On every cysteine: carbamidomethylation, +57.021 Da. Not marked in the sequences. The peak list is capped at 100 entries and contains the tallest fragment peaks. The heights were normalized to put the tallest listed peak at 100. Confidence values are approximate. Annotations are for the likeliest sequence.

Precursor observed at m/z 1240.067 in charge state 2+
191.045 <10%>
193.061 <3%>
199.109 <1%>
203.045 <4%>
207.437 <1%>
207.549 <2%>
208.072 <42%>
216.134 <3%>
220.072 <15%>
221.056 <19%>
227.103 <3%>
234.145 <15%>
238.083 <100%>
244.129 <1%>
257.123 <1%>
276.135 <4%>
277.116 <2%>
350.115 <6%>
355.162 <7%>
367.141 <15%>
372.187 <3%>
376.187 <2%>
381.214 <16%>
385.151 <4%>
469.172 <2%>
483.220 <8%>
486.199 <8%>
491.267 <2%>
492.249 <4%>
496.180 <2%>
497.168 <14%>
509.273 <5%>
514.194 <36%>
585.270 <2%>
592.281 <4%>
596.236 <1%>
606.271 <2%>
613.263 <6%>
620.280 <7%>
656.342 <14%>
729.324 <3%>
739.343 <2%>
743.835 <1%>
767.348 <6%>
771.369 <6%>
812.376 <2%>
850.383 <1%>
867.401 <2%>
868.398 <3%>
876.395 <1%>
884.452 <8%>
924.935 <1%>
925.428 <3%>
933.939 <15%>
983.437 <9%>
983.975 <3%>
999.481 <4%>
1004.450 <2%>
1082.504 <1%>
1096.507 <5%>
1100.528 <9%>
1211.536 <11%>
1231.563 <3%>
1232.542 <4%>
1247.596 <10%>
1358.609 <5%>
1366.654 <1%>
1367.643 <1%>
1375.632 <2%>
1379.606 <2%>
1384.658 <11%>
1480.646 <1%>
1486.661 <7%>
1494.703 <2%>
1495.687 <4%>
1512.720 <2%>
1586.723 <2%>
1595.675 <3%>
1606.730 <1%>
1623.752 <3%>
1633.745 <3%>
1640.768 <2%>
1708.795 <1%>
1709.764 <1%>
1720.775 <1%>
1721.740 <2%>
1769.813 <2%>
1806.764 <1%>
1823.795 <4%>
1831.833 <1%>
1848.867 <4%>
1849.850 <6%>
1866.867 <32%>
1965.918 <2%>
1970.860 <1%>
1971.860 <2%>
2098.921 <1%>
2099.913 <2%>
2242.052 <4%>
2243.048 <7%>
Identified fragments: none made
Top hit: unassigned
Measured neutral mass: 2478.119 Da

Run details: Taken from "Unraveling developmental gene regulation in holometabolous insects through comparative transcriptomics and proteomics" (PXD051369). Organism of origin: Bombyx mori. Sample details: material: whole animal; time: egg, freshly laid (white); stage: egg. Peptides were generated by digestion with trypsin. Peptides were fragmented with HCD and the spectra were recorded on Orbitrap Exploris 480.